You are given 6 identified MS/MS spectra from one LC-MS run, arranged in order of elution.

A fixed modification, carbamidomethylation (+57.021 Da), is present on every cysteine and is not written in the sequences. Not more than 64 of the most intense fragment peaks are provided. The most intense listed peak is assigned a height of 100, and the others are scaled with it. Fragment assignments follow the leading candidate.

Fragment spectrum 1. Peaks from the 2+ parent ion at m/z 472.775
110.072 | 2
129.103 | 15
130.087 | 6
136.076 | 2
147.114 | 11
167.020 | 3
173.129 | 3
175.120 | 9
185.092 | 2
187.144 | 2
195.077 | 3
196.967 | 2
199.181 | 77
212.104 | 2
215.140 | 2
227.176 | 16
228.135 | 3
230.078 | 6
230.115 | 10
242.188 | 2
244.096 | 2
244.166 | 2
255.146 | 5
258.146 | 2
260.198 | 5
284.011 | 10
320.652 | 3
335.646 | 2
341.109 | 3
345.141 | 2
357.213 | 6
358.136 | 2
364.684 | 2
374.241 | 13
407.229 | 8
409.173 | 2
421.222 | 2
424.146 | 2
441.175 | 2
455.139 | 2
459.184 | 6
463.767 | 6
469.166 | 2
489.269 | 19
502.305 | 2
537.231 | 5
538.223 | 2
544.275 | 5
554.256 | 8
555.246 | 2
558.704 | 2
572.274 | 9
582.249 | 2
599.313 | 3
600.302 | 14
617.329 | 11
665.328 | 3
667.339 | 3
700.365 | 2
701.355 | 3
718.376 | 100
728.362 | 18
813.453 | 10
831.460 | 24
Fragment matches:
129.10,y1-H2O
130.09,y1-NH3
147.11,y1
187.14,internal LT-CO
199.18,a2
212.10,internal TQ-H2O
215.14,internal LT
227.18,b2
228.14,internal NL
230.08,internal DN
230.12,internal TQ
242.19,y2-H2O
244.10,internal QD
260.20,y2
345.14,internal TQD
357.21,y3-NH3
358.14,internal QDN
374.24,y3
407.23,y7-H2O++
459.18,internal TQDN
463.77,parent-H2O++
489.27,y4
599.31,y5-H2O
600.30,y5-NH3
617.33,y5
667.34,b6-H2O
700.37,y6-H2O
701.36,y6-NH3
718.38,y6
813.45,y7-H2O
831.46,y7
Candidate sequences:
1) ILTQDNLK: 99%
Elemental formula: C41H73N11O14
Source protein: Phosphatidylinositol-3-phosphate phosphatase MTMR7 (MTMR7, Q9Y216)
Residues: 604-611

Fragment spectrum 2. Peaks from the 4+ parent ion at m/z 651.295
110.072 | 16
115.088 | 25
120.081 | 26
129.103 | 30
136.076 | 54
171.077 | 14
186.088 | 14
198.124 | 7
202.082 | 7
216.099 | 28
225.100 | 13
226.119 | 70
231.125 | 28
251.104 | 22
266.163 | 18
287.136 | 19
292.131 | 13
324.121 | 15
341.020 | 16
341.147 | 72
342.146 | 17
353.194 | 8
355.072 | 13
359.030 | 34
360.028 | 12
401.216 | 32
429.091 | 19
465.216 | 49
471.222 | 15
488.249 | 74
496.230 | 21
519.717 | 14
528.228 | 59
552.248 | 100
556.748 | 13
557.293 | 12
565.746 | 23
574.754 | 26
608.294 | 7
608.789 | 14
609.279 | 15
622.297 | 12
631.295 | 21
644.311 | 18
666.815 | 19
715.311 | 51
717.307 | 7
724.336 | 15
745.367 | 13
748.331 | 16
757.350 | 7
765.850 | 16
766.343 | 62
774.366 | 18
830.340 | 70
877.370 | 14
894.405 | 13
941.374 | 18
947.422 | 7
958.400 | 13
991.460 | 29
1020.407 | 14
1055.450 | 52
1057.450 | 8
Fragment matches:
110.07,immonium H
120.08,immonium F
129.10,y1-H2O
136.08,immonium Y
186.09,internal AN
198.12,internal PQ-CO
202.08,internal NS
216.10,internal NT
225.10,internal HS
226.12,internal PQ
251.10,internal YS
266.16,b2
287.14,internal ANT
292.13,internal SGF
341.15,internal PQD
353.19,b3
401.22,y4-CH4SO
465.22,y4
488.25,y5-CH4SO
496.23,y9-CH4SO++
519.72,y9-NH3++
528.23,y9++
552.25,y5
557.29,b5
565.75,b11-H2O++
574.75,b11++
622.30,b12-H2O++
631.30,b12++
644.31,b6
666.82,b13++
715.31,y6
745.37,b7
765.85,b15-NH3++
766.34,y7-CH4SO
774.37,b15++
830.34,y7
877.37,y16-NH3++
894.41,y8-CH4SO
941.37,y8-NH3
947.42,b9
958.40,y8
1055.45,y9
Candidate sequences:
1) KHSGFSTSDNSIANTPQDYSGNM[+15.9949]K: 99%
Elemental formula: C107H164N32O42S
Source protein: Phosphatidylinositol-3-phosphate phosphatase MTMR7 (MTMR7, Q9Y216)
Residues: 564-587

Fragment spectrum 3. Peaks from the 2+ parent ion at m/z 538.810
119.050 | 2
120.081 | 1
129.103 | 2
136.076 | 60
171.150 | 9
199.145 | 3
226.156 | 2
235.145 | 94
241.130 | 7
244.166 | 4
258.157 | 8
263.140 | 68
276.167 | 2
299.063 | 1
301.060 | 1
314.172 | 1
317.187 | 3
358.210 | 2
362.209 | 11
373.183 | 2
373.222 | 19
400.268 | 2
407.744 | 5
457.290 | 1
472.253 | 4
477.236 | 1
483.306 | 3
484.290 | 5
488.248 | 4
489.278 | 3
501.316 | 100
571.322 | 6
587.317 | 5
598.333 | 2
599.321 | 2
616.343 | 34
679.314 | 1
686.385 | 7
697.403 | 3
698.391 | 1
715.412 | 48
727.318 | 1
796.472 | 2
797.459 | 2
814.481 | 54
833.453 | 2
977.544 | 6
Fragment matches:
129.10,y1-H2O
136.08,immonium Y
171.15,internal VV-CO
199.15,internal VV
226.16,y2-H2O
235.15,a2
244.17,y2
258.16,internal TR
263.14,b2
314.17,internal VVD
358.21,y6++
362.21,b3
373.18,internal DTR
400.27,y3
407.74,y7++
472.25,internal VDTR
477.24,internal YVVD
483.31,y4-H2O
484.29,y4-NH3
489.28,y8++
501.32,y4
598.33,y5-H2O
599.32,y5-NH3
616.34,y5
697.40,y6-H2O
698.39,y6-NH3
715.41,y6
796.47,y7-H2O
797.46,y7-NH3
814.48,y7
833.45,b7
977.54,y8
Candidate sequences:
1) VYVVDTRPK: 99%
Elemental formula: C49H81N13O14
Source protein: Phosphatidylinositol-3-phosphate phosphatase MTMR7 (MTMR7, Q9Y216)
Residues: 236-244

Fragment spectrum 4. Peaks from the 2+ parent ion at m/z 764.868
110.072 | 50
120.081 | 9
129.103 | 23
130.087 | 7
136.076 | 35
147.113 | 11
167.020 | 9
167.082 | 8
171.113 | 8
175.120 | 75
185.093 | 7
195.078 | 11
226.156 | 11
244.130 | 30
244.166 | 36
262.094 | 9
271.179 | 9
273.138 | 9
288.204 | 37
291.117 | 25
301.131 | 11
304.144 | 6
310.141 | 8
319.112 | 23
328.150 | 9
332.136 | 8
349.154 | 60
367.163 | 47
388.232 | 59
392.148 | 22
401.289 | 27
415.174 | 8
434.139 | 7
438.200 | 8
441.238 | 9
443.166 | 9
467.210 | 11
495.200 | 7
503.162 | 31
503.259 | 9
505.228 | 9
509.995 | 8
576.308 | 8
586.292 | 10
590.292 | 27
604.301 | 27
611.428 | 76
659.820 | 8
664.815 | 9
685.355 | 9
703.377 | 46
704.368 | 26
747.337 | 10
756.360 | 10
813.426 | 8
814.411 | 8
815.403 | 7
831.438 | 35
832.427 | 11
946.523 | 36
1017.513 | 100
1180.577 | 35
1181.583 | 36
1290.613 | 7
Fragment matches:
110.07,immonium H
136.08,immonium Y
175.12,y1
195.08,b2-NH3
332.14,b3-NH3
388.23,y3
415.17,internal NHY
495.20,b4-NH3
503.26,y4
505.23,b8-NH3++
590.29,y5
703.38,y6
756.36,parent-NH3++
813.43,y7-H2O
814.41,y7-NH3
831.44,y7
1017.51,y8
1180.58,y9
1181.58,y9 13C
Candidate sequences:
1) PNHYWQLSDVNR: 99%
Elemental formula: C68H97N21O20
Source protein: Phosphatidylinositol-3-phosphate phosphatase MTMR7 (MTMR7, Q9Y216)
Residues: 142-153

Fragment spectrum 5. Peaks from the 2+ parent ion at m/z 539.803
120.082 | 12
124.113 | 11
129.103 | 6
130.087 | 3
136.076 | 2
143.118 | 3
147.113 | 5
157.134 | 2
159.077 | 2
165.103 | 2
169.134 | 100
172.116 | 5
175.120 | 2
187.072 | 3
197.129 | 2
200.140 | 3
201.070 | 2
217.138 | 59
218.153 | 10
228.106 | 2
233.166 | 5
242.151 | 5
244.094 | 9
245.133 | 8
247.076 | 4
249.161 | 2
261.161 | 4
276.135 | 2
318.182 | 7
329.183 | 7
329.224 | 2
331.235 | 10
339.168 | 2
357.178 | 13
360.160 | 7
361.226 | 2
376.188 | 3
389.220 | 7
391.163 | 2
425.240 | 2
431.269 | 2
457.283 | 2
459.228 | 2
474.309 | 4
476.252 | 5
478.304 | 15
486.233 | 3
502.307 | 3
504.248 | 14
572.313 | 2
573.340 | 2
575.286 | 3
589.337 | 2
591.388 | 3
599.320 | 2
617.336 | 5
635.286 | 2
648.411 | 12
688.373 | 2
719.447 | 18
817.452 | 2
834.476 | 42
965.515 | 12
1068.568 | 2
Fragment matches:
120.08,immonium F
129.10,y1-H2O
130.09,y1-NH3
147.11,y1
159.08,internal DA-CO
187.07,internal DA
200.14,y2-H2O
217.14,a2
218.15,y2
233.17,internal IF-CO
242.15,internal AGI
244.09,internal DAG
245.13,b2
247.08,internal MD
261.16,internal IF
318.18,internal GIF
331.24,y3
357.18,internal DAGI
360.16,b3
389.22,internal AGIF
431.27,internal GIFI
478.30,y4
591.39,y5
648.41,y6
719.45,y7
817.45,y8-NH3
834.48,y8
965.52,y9
Candidate sequences:
1) IMDAGIFIAK: 99%
Elemental formula: C50H83N11O13S
Source protein: Phosphatidylinositol-3-phosphate phosphatase MTMR7 (MTMR7, Q9Y216)
Residues: 316-325

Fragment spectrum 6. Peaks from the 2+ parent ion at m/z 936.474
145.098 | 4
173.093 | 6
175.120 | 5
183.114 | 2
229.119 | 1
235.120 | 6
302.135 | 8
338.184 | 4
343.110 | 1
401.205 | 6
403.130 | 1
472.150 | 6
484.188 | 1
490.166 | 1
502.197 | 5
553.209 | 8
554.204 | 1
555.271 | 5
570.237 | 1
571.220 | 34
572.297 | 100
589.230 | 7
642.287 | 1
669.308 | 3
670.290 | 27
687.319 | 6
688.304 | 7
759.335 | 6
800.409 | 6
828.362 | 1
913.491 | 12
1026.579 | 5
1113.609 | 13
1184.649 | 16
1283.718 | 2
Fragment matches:
175.12,y1
229.12,internal LD
235.12,internal PH
338.18,y2
555.27,y4-NH3
572.30,y4
669.31,y5-H2O
670.29,b6-H2O
687.32,y5
688.30,b6
800.41,y6
828.36,b8-H2O
913.49,y7
1026.58,y8
1113.61,y9
1184.65,y10
1283.72,y11
Candidate sequences:
1) [+43.0058]-AQVCSVASLLLDPHYR: 99%
Elemental formula: C81H130N24O25S
Source protein: Phosphatidylinositol-3-phosphate phosphatase MTMR7 (MTMR7, Q9Y216)
Residues: 346-361

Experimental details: Biological source: Homo sapiens. Fragmentation was done with HCD.